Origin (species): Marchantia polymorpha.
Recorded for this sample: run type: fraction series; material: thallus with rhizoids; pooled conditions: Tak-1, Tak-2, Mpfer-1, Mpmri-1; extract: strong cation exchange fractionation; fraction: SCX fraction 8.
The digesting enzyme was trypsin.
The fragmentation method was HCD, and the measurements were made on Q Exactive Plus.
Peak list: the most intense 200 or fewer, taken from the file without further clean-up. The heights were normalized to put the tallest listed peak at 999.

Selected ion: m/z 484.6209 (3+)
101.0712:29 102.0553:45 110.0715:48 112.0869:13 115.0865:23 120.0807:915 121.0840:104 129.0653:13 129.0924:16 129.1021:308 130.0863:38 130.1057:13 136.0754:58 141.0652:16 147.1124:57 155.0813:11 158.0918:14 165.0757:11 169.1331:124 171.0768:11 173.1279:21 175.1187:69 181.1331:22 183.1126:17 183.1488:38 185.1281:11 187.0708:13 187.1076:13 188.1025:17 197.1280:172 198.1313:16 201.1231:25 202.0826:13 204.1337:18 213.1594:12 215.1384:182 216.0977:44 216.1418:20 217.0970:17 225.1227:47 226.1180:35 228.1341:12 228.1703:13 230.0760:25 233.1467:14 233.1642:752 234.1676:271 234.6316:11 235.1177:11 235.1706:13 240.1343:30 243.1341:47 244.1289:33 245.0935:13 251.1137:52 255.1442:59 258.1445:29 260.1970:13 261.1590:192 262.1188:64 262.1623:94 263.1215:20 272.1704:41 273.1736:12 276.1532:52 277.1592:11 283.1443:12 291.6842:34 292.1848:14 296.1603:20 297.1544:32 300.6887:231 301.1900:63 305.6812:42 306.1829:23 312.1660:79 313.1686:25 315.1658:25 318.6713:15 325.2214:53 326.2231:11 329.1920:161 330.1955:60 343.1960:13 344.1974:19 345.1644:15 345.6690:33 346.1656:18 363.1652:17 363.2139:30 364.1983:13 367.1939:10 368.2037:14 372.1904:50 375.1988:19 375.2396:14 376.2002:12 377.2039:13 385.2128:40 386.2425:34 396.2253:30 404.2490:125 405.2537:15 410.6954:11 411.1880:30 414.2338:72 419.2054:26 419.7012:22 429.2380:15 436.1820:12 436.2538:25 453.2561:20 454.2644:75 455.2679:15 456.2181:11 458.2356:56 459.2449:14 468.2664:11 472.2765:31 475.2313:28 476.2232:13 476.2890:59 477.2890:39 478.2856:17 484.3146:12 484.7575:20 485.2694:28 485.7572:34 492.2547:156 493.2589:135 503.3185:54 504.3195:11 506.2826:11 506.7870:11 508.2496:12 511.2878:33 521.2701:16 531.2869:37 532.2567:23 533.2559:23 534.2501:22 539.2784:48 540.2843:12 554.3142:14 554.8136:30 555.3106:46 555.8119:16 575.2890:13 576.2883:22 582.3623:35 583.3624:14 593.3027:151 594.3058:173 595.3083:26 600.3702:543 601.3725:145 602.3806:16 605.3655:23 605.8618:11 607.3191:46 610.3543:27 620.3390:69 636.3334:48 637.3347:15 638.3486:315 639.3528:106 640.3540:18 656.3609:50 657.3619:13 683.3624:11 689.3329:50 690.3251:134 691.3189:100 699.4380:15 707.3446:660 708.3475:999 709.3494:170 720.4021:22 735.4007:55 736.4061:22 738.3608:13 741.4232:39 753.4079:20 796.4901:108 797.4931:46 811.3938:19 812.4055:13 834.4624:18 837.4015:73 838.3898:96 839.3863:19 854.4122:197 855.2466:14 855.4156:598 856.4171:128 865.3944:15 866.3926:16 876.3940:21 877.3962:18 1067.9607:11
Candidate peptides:
1. ELADKVPVPVKEK (confidence 0.99)
Theoretical neutral mass: 1450.8395 Da; Error: +0.9 ppm; Intensity explained: 26%; Backbone bonds with an ion: 8 of 12; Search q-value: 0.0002; Measured neutral mass: 1450.841 Da
What each peak is: 102.0553: a1; 129.1021: y1-H2O; 130.0863: y1-NH3; 130.1057: y1-H2O+i; 147.1124: y1; 215.1384: a2; 216.1418: a2+i; 225.1227: b2-H2O; 243.1341: b2; 258.1445: y2-H2O; 276.1532: y2; 277.1592: y2+i; 291.6842: y5-H2O^2; 292.1848: y5-H2O^2+i; 296.1603: b3-H2O; 300.6887: y5^2; 301.1900: y5^2+i; 315.1658: int(ADK); 325.2214: int(KVP); 326.2231: int(KVP)+i; 343.1960: int(DKV); 368.2037: b7-H2O^2; 386.2425: y3-H2O; 404.2490: y3; 405.2537: y3+i; 411.1880: b4-H2O; 414.2338: int(ADKV); 454.2644: int(PVKE); 455.2679: int(PVKE)+i; 503.3185: y4; 504.3195: y4+i; 539.2784: b5-H2O; 540.2843: b5-H2O+i; 582.3623: y5-H2O; 583.3624: y5-H2O+i; 600.3702: y5; 601.3725: y5+i; 602.3806: y5+2i; 605.3655: y11^2; 605.8618: y11^2+i; 638.3486: b6-H2O; 639.3528: b6-H2O+i; 640.3540: b6-H2O+2i; 656.3609: b6; 657.3619: b6+i; 699.4380: y6; 735.4007: b7-H2O; 736.4061: b7-H2O+i; 753.4079: b7; 796.4901: y7; 797.4931: y7+i; 834.4624: b8-H2O